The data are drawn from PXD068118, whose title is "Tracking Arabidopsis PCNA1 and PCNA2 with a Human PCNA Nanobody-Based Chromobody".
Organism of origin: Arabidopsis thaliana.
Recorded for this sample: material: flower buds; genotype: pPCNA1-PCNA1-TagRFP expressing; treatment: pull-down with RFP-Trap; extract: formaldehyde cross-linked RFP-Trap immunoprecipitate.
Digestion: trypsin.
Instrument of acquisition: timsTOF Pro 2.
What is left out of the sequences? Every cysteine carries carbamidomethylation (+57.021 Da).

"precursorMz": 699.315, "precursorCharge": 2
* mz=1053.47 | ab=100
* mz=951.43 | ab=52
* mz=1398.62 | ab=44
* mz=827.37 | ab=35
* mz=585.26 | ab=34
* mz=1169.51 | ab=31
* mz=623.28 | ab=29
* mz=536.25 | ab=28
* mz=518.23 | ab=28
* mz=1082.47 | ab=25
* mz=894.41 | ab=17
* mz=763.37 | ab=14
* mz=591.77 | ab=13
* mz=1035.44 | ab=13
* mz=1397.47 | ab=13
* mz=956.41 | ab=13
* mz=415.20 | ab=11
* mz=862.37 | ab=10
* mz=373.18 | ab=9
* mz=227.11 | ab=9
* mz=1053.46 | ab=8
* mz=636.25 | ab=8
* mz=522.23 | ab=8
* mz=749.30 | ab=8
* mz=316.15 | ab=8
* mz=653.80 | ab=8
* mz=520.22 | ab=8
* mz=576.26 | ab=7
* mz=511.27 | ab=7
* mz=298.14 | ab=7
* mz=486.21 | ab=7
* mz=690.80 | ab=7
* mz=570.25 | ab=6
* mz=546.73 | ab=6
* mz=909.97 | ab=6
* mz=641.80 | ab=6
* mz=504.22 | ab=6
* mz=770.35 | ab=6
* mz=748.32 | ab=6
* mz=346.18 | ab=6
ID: N[Deamidated]LSMGMNLGNMSK
Posterior probability: 99%
Alternative assignments: -
Modified residues: deamidation on N1
Theoretical neutral mass: 1396.6149 Da
Share of listed intensity explained: 44%
Backbone bonds with an ion: 8 of 12
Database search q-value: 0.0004
Stretches of unproven order: G9-K13
Fragment ions:
* 951.43 = y_9
* 585.26 = y_11^2
* 1169.51 = y_11
* 536.25 = y_5
* 518.23 = y_5-18
* 1082.47 = y_10
* 894.41 = y_8
* 763.37 = y_7
* 862.37 = b_8
* 749.30 = b_7
* 316.15 = b_3
* 576.26 = y_11-18^2
* 298.14 = b_3-18
* 486.21 = b_5-18
* 690.80 = precursor-17^2
* 641.80 = y_12^2
* 504.22 = b_5